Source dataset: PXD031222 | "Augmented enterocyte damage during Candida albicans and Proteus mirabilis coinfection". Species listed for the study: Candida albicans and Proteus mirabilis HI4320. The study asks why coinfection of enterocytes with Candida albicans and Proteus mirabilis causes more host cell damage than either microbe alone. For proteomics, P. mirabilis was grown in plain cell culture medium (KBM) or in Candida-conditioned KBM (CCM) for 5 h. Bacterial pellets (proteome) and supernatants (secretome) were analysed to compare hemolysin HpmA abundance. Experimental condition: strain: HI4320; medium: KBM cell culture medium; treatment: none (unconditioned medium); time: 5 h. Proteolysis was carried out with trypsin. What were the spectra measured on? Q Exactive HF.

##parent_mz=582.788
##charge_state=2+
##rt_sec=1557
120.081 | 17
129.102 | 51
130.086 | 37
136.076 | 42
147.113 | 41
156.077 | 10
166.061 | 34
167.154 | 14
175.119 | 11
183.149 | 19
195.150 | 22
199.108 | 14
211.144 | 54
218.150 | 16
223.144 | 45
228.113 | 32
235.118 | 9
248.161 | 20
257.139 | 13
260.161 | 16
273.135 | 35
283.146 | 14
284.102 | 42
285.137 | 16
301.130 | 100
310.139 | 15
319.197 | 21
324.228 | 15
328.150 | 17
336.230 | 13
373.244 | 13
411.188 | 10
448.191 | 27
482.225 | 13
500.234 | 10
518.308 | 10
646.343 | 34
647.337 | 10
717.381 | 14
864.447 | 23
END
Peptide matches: {"YHFAPTETAK": "99%"}
PTMs: none
Formula: C54H77N13O16
Calculated mass: 1163.5611 Da
Bonds covered: 6 of 9
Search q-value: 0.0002
Protein match: UDP-N-acetylglucosamine 2-epimerase (rffE, B4F1V9)
Cleavage: one end was not made by the enzyme
Order taken from the database: Y1-H2, P5-E7
What each peak is: 120.081 (F immonium) | 129.102 (y1-H2O) | 130.086 (y1-NH3) | 136.076 (Y immonium) | 147.113 (y1) | 199.108 (internal PT) | 218.150 (y2) | 257.139 (internal HF-CO) | 273.135 (a2) | 285.137 (internal HF) | 301.130 (b2) | 310.139 (internal PTE-H2O) | 319.197 (y3) | 328.150 (internal PTE) | 448.191 (b3) | 500.234 (internal PTETA) | 646.343 (y6) | 717.381 (y7) | 864.447 (y8)